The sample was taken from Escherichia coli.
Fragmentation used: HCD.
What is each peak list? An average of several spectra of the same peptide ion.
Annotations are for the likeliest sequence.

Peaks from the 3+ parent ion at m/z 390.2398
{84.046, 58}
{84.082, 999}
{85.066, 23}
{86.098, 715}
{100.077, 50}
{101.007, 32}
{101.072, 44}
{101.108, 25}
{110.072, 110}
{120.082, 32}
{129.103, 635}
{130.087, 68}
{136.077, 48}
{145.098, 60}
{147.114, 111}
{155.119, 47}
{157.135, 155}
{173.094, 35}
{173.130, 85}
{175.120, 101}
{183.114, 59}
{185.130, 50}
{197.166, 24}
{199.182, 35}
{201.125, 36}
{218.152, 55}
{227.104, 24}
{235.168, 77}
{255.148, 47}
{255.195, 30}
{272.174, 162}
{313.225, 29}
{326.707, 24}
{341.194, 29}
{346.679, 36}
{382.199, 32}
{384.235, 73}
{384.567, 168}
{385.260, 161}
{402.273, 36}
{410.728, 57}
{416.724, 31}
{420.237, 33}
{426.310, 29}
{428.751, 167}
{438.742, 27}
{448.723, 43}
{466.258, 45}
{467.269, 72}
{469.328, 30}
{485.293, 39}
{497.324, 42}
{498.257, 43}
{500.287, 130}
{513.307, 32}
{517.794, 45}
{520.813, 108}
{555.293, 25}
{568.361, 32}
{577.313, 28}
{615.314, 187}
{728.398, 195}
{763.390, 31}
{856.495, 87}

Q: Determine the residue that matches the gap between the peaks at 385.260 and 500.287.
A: The gap is 115.027, which matches aspartate (D), residue mass 115.027.

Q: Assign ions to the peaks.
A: y1 +R = 175.120, y2 +P = 272.174, y3 +L = 385.260, y4 +D = 500.287, y5 +D = 615.314, y6 +L = 728.398, y7 +K = 856.495, y7(2+) = 428.751, y8(2+) +I = 485.293, y9(2+) +A = 520.813, b3 +KAI = 313.225, y2-NH3 = 255.148, y7-NH3(2+) = 420.237, b2-NH3 = 183.114, b6-NH3(2+) = 326.707, a1 = 101.108, parent-H2O(3+) = 384.235, parent-NH3(3+) = 384.567, internal AI-CO = 157.135, internal AI = 185.130, internal AIKL = 426.310, Imm-K-NH3 = 84.082, Imm-L/I = 86.098

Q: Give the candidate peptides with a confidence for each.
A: KAIKLDDLPR, 99%

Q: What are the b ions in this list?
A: b3.

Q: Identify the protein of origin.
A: Exopolyphosphatase (ppx, P0AFL6), residues 414 to 423.